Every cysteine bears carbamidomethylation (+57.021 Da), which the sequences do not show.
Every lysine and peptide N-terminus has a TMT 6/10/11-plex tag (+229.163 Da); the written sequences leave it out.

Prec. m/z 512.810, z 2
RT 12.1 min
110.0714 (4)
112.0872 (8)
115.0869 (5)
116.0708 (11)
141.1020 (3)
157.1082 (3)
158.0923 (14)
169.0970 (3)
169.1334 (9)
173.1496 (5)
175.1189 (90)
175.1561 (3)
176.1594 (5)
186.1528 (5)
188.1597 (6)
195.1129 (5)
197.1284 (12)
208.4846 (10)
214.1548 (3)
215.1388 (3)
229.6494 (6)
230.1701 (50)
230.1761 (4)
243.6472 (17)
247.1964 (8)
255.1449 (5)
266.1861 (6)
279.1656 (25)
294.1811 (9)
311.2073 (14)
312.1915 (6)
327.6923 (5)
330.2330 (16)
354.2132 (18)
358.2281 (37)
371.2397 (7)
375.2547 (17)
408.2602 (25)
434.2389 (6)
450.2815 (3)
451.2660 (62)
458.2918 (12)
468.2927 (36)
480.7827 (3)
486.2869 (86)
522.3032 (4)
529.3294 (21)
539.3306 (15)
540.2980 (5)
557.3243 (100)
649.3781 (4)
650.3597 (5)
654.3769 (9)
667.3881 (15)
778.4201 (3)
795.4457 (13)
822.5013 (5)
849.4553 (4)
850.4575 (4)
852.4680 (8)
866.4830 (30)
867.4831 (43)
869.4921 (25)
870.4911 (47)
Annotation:
y1 175.1189
y3 371.2397
y4 468.2927
y5 539.3306
y6 667.3881
b1 358.2281
b2 486.2869
b3 557.3243
b4 654.3769
y1-H2O 157.1082
y1-NH3 158.0923
y3-NH3 354.2132
y4-H2O 450.2815
y4-NH3 451.2660
y5-NH3 522.3032
y6-NH3 650.3597
b3-NH3 540.2980
a1 330.2330
a2 458.2918
a3 529.3294
int(AP-CO) 141.1020
int(AP) 169.0970
int(PV-CO) 169.1334
int(PP) 195.1129
int(PV) 197.1284
int(PPV) 294.1811
imm(R-NH3) 112.0872
cleaved tag 230.1701
Top candidate: QQAPPVR (very strong, 99%)
Modified residues: only the fixed ones
Formula: C42[13C]4H78N13[15N]O12
Monoisotopic mass: 1023.6028 Da
Explained intensity: 62%
Cleavages seen: 5 of 6
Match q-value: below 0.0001
Protein: Dihydropyrimidinase-related protein 2 (DPYSL2, Q16555)
Protein positions: 526-532
Taxon: Homo sapiens

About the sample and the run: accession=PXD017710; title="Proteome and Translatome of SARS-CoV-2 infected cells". The sample analysed here came from Homo sapiens. Recorded for this sample: run type: fraction series; material: cells; fraction: 3. The proteins had been digested by trypsin. The peptide ions were fragmented by HCD; the mass spectrometer was Q Exactive HF.